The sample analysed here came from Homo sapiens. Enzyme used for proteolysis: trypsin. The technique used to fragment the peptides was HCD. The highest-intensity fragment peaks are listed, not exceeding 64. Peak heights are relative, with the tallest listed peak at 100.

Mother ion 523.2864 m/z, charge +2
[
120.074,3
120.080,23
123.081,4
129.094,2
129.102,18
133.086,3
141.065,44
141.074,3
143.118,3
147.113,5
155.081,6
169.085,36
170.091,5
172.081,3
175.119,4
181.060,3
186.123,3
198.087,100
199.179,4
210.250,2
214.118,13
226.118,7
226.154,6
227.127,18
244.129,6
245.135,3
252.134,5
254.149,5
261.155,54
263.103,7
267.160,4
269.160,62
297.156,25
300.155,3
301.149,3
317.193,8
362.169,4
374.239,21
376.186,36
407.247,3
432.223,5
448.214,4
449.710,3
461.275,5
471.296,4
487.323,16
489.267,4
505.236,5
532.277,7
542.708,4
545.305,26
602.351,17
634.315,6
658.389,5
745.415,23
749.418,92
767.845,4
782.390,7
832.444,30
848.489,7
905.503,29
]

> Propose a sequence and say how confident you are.
[Carbamyl]-PGVFDLINK (very high)

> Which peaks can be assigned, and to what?
120.080 [immonium F]; 129.102 [y1-H2O]; 141.065 [b1]; 147.113 [y1]; 170.091 [a2]; 198.087 [b2]; 244.129 [y2-NH3]; 261.155 [y2]; 263.103 [internal-FD]; 269.160 [a3]; 297.156 [b3]; 362.169 [internal-VFD]; 374.239 [y3]; 376.186 [internal-FDL]; 487.323 [y4]; 489.267 [internal-FDLI]; 602.351 [y5]; 749.418 [y6]; 848.489 [y7]; 905.503 [y8]